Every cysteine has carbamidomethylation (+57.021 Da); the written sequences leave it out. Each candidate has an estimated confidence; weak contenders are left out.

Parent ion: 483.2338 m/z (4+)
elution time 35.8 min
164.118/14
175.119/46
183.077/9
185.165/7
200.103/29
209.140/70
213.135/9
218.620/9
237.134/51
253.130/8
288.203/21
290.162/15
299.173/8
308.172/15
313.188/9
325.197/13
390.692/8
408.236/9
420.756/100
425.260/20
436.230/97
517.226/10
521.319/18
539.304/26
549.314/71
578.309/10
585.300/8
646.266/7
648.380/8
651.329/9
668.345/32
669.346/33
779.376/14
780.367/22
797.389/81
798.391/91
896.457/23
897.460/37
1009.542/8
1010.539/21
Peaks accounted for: 175.119 -> y1, 420.756 -> y7++, 578.309 -> y10++, 517.226 -> b5, 646.266 -> b6
Proposed peptide: KADSDEEAEDPRAELVR - 0.90
Mods: none
Elemental formula: C78H128N24O33
Calculated monoisotopic mass: 1928.9076 Da
Precursor error: -0.8 ppm
Bonds covered: 5 of 16
From protein: Segregation and condensation protein A (scpA, Q1LJN0)
Position in protein: 139-155
Species: Cupriavidus metallidurans
Order taken from the database: K1-D5, A8-D10, P11-V16
Probably mixed in: HVAQLVEENHLR (3+), giving 237.134 -> b2, 288.203 -> y2, 308.172 -> b3, 425.260 -> y3, 436.230 -> b4, 539.304 -> y4, 549.314 -> b5, 648.380 -> b6, 668.345 -> y5, 797.389 -> y6, 896.457 -> y7, 1009.542 -> y8

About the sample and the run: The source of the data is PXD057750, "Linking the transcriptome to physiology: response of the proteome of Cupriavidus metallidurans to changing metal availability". The sample was sourced from Cupriavidus metallidurans CH34. Sample details: medium: Tris-buffered mineral salt medium with sodium gluconate. Peptides were generated by digestion with trypsin. The instrument was Orbitrap Exploris 480, and the fragmentation method was HCD.